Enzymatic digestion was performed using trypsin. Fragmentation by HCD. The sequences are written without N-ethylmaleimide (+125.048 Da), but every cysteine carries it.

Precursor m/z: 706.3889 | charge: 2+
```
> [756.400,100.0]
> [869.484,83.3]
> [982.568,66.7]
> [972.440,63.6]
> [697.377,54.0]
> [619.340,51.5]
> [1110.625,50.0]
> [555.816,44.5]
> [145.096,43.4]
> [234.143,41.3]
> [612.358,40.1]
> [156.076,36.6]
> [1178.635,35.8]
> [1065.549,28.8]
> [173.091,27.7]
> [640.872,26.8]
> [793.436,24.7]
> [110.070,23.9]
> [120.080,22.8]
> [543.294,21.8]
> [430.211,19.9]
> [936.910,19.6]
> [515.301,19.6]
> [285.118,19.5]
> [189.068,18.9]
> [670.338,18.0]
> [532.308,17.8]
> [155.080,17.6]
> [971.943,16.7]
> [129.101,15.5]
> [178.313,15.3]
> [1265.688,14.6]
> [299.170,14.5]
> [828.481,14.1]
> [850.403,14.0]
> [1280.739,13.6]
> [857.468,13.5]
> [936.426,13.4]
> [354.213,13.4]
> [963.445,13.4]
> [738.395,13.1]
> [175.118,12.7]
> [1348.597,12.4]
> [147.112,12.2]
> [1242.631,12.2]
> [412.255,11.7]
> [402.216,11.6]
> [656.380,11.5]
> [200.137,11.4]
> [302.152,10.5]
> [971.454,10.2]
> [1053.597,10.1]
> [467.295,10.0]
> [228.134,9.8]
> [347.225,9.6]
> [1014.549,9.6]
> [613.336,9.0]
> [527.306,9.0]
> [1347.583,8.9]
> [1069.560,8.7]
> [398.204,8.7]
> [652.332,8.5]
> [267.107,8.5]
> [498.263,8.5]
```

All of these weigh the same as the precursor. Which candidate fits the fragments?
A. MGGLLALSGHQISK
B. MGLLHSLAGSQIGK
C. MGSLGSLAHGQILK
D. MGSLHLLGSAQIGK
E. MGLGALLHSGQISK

Result: E, MGLGALLHSGQISK.

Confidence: high
Marked peaks:
* 147.112 = y1
* 234.143 = y2
* 347.225 = y3
* 532.308 = y5
* 619.340 = y6
* 756.400 = y7
* 869.484 = y8
* 982.568 = y9
* 1053.597 = y10
* 527.306 = y10++
* 1110.625 = y11
* 555.816 = y11++
* 612.358 = y12++
* 1280.739 = y13
* 640.872 = y13++
* 189.068 = b2
* 302.152 = b3
* 430.211 = b5
* 543.294 = b6
* 656.380 = b7
* 793.436 = b8
* 1065.549 = b11
* 1178.635 = b12
* 129.101 = y1-H2O
* 738.395 = y7-H2O
* 402.216 = a5
* 515.301 = a6
* 697.377 = prec-H2O++
* 228.134 = int GLG
* 299.170 = int GQI
* 110.070 = imm(H)